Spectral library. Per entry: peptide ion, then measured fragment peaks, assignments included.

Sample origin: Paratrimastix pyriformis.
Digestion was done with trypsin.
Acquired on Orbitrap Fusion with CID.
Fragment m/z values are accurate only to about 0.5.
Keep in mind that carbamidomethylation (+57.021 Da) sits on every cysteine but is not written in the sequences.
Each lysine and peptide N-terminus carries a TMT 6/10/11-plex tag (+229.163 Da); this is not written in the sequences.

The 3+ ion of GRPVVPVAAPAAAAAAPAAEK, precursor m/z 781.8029
> 372.98(6) [y5²⁺]
> 376.37(2) [y1]
> 408.48(2)
> 453.37(1)
> 503.61(1)
> 505.39(3) [y2]
> 524.36(1)
> 539.12(6) [b9²⁺]
> 576.42(4) [y3]
> 587.60(2)
> 623.15(8) [b11²⁺]
> 634.72(3) [y12²⁺]
> 647.45(3) [y4]
> 658.77(18) [b12²⁺]
> 694.27(32) [b13²⁺]
> 729.81(53) [b14²⁺]
> 738.39(1)
> 743.37(1)
> 744.80(90)
> 750.98(1)
> 764.44(2)
> 765.36(70) [b15²⁺]
> 800.86(100) [b16²⁺]
> 815.48(14) [y6]
> 816.65(8) [y6 isotope]
> 884.94(4)
> 886.57(11) [y7]
> 887.73(6) [y7 isotope]
> 920.43(4) [b19²⁺]
> 957.63(5) [y8]
> 958.71(3) [y8 isotope]
> 985.11(3)
> 1005.79(1) [b8]
> 1028.63(3) [y9]
> 1029.61(2) [y9 isotope]
> 1076.79(5) [b9]
> 1077.92(5)
> 1099.72(1) [y10]
> 1267.88(1)
> 1268.90(1)
> 1600.16(2)
> 1601.11(2)
Conf.: 99%

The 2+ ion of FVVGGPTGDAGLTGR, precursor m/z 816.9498
> 230.13(7)
> 349.39(7) [a1]
> 376.23(6)
> 377.24(27) [b1]
> 448.33(10) [a2]
> 476.28(40) [b2]
> 547.39(6) [a3]
> 574.31(100) [y6]
> 575.35(48)
> 580.11(5)
> 586.33(10)
> 587.52(7)
> 628.69(6)
> 632.33(16) [b4]
> 656.77(5)
> 657.60(5)
> 660.96(6)
> 665.57(5)
> 685.46(5)
> 689.46(22) [b5 or y7]
> 691.28(5)
> 717.32(5)
> 720.46(8)
> 729.55(5)
> 749.41(6)
> 776.90(9)
> 781.36(8)
> 785.15(5)
> 794.85(10)
> 796.05(7)
> 799.16(15)
> 800.45(6)
> 805.63(6)
> 807.98(16) [prec-H2O²⁺]
> 850.18(11)
> 851.00(4)
> 869.50(5) [b7-H2O]
> 878.51(7)
> 887.41(4) [b7]
> 922.69(4)
> 931.15(4)
> 932.06(12)
> 944.50(15) [y10 or b8]
> 994.65(7)
> 1001.47(16) [y11]
> 1002.24(4)
> 1020.69(6)
> 1021.48(6)
> 1057.91(4)
> 1058.62(56) [y12]
> 1059.71(88) [b9]
> 1061.26(8)
> 1130.74(5) [b10]
> 1157.71(38) [y13]
> 1158.70(5) [y13 isotope]
> 1187.86(6)
> 1256.81(32) [y14]
> 1300.80(5) [b12]
> 1403.85(7)
> 1474.88(4)
> 1475.88(7)
> 1476.95(7)
> 1477.95(15)
> 1478.88(7)
Conf.: 99%

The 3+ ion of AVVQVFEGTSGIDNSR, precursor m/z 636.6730
> 262.30(4) [y2]
> 277.17(7)
> 314.29(4)
> 334.22(4)
> 359.23(3) [y3-NH3]
> 363.85(18) [b5²⁺]
> 376.26(12) [y3]
> 400.31(2) [b2]
> 425.28(2) [y8²⁺]
> 435.74(3)
> 437.24(23)
> 444.77(13) [y9-H2O²⁺]
> 453.76(3) [y9²⁺]
> 472.31(2)
> 491.21(29) [y4]
> 492.12(2) [y4 isotope]
> 499.44(6) [b3]
> 500.45(2) [b3 isotope]
> 501.79(22)
> 502.58(2)
> 509.20(5)
> 518.23(5) [y10²⁺]
> 530.33(14) [b8²⁺]
> 557.99(5)
> 566.77(7)
> 571.81(14) [b9-H2O²⁺]
> 580.88(36) [b9²⁺]
> 582.82(12) [y11-H2O²⁺]
> 591.84(7) [y11²⁺]
> 601.33(3)
> 604.32(15) [y5]
> 606.32(11)
> 610.12(4)
> 615.47(100) [b10-H2O²⁺]
> 618.89(8)
> 624.02(4)
> 624.73(81) [b10²⁺]
> 626.15(3)
> 627.47(23) [b4]
> 643.87(19) [b11-H2O²⁺]
> 652.85(3)
> 661.44(61) [y6]
> 700.41(3)
> 709.44(34) [b12²⁺]
> 710.51(3)
> 726.55(51) [b5]
> 730.36(3) [y7-H2O]
> 748.43(22) [y7]
> 757.90(4)
> 766.85(2)
> 800.40(2)
> 815.01(2) [b14-H2O²⁺]
> 823.95(5) [b14²⁺]
> 849.48(8) [y8]
> 867.49(5) [b15²⁺]
> 873.71(13) [b6]
> 888.47(18) [y9-H2O]
> 889.73(3)
> 906.60(21) [y9]
> 1002.77(14) [b7]
> 1017.75(16)
> 1035.53(6) [y10]
> 1164.81(6)
> 1182.71(2) [y11]
Conf.: 99%